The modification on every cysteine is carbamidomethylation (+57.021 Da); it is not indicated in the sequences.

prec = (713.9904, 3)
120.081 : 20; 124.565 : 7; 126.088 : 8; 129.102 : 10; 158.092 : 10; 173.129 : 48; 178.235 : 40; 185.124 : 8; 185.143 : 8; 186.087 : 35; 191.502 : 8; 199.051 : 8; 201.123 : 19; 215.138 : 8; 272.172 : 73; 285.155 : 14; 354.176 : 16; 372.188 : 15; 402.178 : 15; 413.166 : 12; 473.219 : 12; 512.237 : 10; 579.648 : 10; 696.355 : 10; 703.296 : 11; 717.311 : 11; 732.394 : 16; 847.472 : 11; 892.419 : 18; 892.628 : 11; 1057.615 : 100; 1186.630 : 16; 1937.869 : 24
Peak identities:
| m/z | ion |
|---|---|
| 186.087 | b2 |
| 1937.869 | y17-NH3 |
| 120.081 | F immonium |
| 892.419 | y7 |
| 732.394 | y6 |
| 285.155 | b3 |
| 473.219 | y8-H2O^2 |
| 717.311 | b7 |
| 129.102 | y1-H2O |
| 158.092 | a2 |
Assignment: NAVESTDPFSEACTQNLEK
Probability correct: 0.90
Mods: only the fixed ones; Elemental formula: C88H138N24O36S; Theoretical neutral mass: 2138.9426 Da; Error: +3.1 ppm; Matched intensity: 26%; Bonds covered: 5 of 18; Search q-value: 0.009; Source protein: Phosphoinositide 3-kinase adapter protein 1 isoform X1 (LOC113497785, A0A7E5VY85); Position in protein: 627-645; Observed mass: 2138.949 Da; Order not shown by the fragments: N1-A2, E4-D7, P8-A12, T14-K19

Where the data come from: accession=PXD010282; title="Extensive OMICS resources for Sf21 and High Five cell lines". The study covers Spodoptera frugiperda and Trichoplusia ni. Recorded for this sample: strain: High Five; material: cells; extract: tryptic peptides, high pH reversed-phase prefractionated; method: MaxQuant Andromeda peak list, HCD FTMS. The peptides come from proteins digested with trypsin. The software merged each recognised isotope cluster into one peak at charge 1.